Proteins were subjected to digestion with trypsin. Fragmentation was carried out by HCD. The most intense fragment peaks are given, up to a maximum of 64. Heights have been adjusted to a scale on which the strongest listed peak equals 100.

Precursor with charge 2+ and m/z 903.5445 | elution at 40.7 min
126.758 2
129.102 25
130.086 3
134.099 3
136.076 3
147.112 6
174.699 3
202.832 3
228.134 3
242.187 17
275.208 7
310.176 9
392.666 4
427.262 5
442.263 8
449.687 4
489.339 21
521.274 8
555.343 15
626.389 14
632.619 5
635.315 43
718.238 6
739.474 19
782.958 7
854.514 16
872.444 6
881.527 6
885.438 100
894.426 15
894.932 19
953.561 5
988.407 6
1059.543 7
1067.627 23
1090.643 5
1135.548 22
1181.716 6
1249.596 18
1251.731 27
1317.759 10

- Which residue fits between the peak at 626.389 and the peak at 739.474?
  Subtraction gives 113.085, which matches the residue mass of leucine or isoleucine (L/I) (113.084).

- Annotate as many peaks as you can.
  147.112 y1, 275.208 y2, 489.339 y4, 854.514 y7, 953.561 y8, 1067.627 y9, 1251.731 y11, 782.958 y14^2, 242.187 b2, 442.263 b4, 555.343 b5, 626.389 b6, 739.474 b7, 427.262 b8^2, 1317.759 b12, 129.102 y1-H2O, 130.086 y1-NH3

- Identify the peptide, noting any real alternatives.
  - LKAEIAINVHLDTLKK 0.99

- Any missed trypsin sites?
  Yes, 2; the enzyme did not cut after K2 and K15.